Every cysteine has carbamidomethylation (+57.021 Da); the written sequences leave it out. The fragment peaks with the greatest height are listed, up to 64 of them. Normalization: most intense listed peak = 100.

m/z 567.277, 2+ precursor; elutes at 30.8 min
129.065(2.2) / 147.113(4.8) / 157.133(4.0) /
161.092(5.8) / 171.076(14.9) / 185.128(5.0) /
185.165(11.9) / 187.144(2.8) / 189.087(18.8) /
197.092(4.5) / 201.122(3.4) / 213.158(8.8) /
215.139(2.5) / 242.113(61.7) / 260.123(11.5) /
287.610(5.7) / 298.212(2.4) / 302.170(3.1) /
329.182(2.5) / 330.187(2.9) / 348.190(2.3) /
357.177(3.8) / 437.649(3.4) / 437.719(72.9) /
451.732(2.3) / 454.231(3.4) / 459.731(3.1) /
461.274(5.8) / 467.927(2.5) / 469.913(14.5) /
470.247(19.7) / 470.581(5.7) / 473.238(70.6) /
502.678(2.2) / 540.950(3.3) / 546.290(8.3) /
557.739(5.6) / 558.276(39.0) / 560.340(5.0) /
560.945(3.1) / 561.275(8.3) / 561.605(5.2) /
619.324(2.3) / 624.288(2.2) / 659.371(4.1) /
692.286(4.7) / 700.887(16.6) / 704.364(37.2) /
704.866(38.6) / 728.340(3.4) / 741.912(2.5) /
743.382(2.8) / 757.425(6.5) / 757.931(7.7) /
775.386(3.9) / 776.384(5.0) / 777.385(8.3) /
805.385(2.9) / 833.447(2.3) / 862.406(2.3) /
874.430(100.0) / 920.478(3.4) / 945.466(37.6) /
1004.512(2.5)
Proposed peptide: STAPSEDIWK
Chance of being right: 90%
Modified residues: none
Formula: C50H76N12O18
Calculated monoisotopic mass: 1132.5401 Da
Backbone bonds with an ion: 4 of 9
Order not shown by the fragments: S1-T2, S5-W9
Peak identities:
y1	147.113
a2	161.092
b2-H2O	171.076
b2	189.087
b3-H2O	242.113
b3	260.123
a4	329.182
b4	357.177
y7++	437.719
y8++	473.238
parent-H2O++	558.276
y6	777.385
y7	874.430
y8	945.466

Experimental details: Sample details: run type: standard. MS2 fragmentation method: HCD. Material: synthetic peptides.